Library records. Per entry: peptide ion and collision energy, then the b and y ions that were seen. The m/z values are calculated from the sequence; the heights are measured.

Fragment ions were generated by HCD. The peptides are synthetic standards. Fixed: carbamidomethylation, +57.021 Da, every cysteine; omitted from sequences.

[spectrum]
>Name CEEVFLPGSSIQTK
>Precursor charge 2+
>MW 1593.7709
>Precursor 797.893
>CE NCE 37
#ProductMz  Relative intensity  ion
147.113  7  y(1)
248.160  10  y(2)
290.081  71  b(2)
376.219  16  y(3)
419.123  100  b(3)
489.303  7  y(4)
518.192  18  b(4)
576.335  8  y(5)
663.367  4  y(6)
665.260  2  b(5)
720.389  7  y(7)
817.441  89  y(8)
930.525  14  y(9)
1077.594  7  y(10)
1176.662  2  y(11)

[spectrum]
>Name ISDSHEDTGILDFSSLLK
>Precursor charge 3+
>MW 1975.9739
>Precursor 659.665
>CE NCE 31
#ProductMz  Relative intensity  ion
147.113  13  y(1)
201.123  15  b(2)
260.197  14  y(2)
347.710  1  y(6)++
373.281  7  y(3)
460.313  12  y(4)
461.766  3  y(8)++
471.694  6  b(9)++
528.236  2  b(10)++
540.241  5  b(5)
547.345  26  y(5)
669.284  9  b(6)
694.413  53  y(6)
784.311  7  b(7)
787.907  3  y(14)++
809.440  98  y(7)
831.423  5  y(15)++
885.358  7  b(8)
888.936  4  y(16)++
922.524  66  y(8)
932.452  13  y(17)++
942.380  100  b(9)
1035.609  3  y(9)
1055.464  56  b(10)
1092.630  3  y(10)
1168.548  1  b(11)
1193.678  2  y(11)
1283.575  4  b(12)
1437.747  2  y(13)

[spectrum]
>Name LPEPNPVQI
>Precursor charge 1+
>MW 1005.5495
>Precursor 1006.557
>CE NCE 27
#ProductMz  Relative intensity  ion
260.160  9  y(2)
340.187  7  b(3)
456.282  48  y(4)
551.282  47  b(5)
648.335  5  b(6)
667.377  100  y(6)
747.404  44  b(7)
796.420  6  y(7)
875.462  40  b(8)
893.473  21  y(8)

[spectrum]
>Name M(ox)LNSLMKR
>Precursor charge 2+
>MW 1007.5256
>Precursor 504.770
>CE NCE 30
#ProductMz  Relative intensity  ion
175.119  57  y(1)
261.127  23  b(2)
303.214  8  y(2)
317.689  2  y(5)++
374.710  10  y(6)++
375.170  9  b(3)
431.252  8  y(7)++
434.254  19  y(3)
462.202  3  b(4)
547.338  14  y(4)
634.370  44  y(5)
748.413  100  y(6)
861.497  18  y(7)

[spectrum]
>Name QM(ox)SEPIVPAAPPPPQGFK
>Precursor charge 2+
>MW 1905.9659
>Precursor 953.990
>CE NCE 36
#ProductMz  Relative intensity  ion
147.113  3  y(1)
276.101  12  b(2)
294.181  3  y(2)
351.203  5  y(3)
363.133  2  b(3)
479.261  1  y(4)
492.176  5  b(4)
576.314  20  y(5)
673.367  65  y(6)
770.420  54  y(7)
801.381  2  b(7)
867.472  100  y(8)
938.509  7  y(9)
1009.547  1  y(10)
1106.599  23  y(11)
1205.668  3  y(12)
1415.805  2  y(14)

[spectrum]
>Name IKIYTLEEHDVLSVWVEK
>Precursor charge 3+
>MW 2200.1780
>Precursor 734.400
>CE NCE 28
#ProductMz  Relative intensity  ion
147.113  13  y(1)
242.186  37  b(2)
276.155  10  y(2)
355.270  13  b(3)
375.224  4  y(3)
561.303  12  y(4)
606.325  4  y(10)++
621.822  8  b(10)++
660.372  4  y(5)
671.356  11  b(11)++
735.367  13  y(12)++
747.404  15  y(6)
791.909  9  y(13)++
842.433  17  y(14)++
860.488  15  y(7)
861.508  5  b(7)
923.965  62  y(15)++
959.556  11  y(8)
980.507  100  y(16)++
1044.554  11  y(17)++
1074.583  8  y(9)
1211.642  3  y(10)
1242.636  3  b(10)

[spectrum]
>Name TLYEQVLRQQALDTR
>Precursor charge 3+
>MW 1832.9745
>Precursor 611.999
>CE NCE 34
#ProductMz  Relative intensity  ion
175.119  8  y(1)
215.139  21  b(2)
252.642  1  y(4)++
276.167  100  y(2)
378.202  2  b(3)
391.194  2  y(3)
494.270  3  y(8)++
504.278  2  y(4)
507.245  1  b(4)
550.812  5  y(9)++
566.311  1  b(9)++
575.315  3  y(5)
600.346  6  y(10)++
635.304  1  b(5)
664.376  15  y(11)++
703.373  1  y(6)
728.897  16  y(12)++
734.372  1  b(6)
779.915  1  b(13)++
810.429  43  y(13)++
831.432  2  y(7)
866.971  2  y(14)++
1003.557  1  b(8)
1131.616  1  b(9)

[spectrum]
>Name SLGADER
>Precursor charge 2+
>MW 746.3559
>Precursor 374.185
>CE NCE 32
#ProductMz  Relative intensity  ion
175.119  20  y(1)
201.123  15  b(2)
258.145  3  b(3)
304.162  85  y(2)
329.182  4  b(4)
419.188  4  y(3)
490.226  5  y(4)
547.247  100  y(5)
660.331  3  y(6)

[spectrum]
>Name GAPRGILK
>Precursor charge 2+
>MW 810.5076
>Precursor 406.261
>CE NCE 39
#ProductMz  Relative intensity  ion
129.066  24  b(2)
147.113  100  y(1)
226.119  2  b(3)
260.197  19  y(2)
342.232  9  y(6)++
382.220  21  b(4)
430.302  2  y(4)
439.241  55  b(5)
552.325  86  b(6)
586.404  2  y(5)
665.409  20  b(7)
683.456  43  y(6)